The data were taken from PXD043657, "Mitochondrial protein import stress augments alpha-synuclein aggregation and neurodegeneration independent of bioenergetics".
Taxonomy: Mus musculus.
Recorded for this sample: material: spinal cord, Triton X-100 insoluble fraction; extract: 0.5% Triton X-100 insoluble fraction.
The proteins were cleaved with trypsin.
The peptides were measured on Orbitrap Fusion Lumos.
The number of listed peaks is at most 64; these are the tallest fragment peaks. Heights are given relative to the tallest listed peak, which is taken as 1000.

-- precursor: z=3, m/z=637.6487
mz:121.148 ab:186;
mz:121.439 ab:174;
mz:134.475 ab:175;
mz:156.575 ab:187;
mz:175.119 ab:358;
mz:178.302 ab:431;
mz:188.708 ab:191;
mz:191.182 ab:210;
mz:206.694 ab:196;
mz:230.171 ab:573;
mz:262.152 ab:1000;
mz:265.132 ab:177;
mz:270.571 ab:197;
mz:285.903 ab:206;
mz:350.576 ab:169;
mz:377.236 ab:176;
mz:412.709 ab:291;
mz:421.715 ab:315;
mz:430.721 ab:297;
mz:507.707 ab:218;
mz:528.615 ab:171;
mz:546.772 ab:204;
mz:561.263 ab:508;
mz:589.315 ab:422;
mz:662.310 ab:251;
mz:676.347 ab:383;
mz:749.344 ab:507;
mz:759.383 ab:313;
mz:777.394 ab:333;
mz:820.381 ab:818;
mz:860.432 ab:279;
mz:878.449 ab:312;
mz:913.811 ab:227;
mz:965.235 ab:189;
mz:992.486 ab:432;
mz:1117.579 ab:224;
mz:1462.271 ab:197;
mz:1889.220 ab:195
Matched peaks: 175.119: y_1, 230.171: intact tag, 262.152: y_2, 561.263: y_5, 589.315: b_4, 662.310: y_6, 676.347: b_5, 749.344: y_7, 759.383: b_6-H2O, 777.394: b_6, 820.381: y_8, 860.432: b_7-H2O, 878.449: b_7, 992.486: b_8
Best hit: [TMT6plex]-QSSGSTTNVASTPSDSR
Assignment confidence: confident, 99%
Calculated monoisotopic mass: 1909.9180 Da | Precursor error: +3.3 ppm | Bonds covered: 11 of 16 | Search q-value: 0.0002 | Protein match: CLIP-associating protein 1 (Clasp1, A0A087WQ31) | Position in protein: 653-669 | Taxon: Mus musculus | Observed mass: 1909.924 Da | Order not fixed by the main ion series: Q1-G4, P13-D15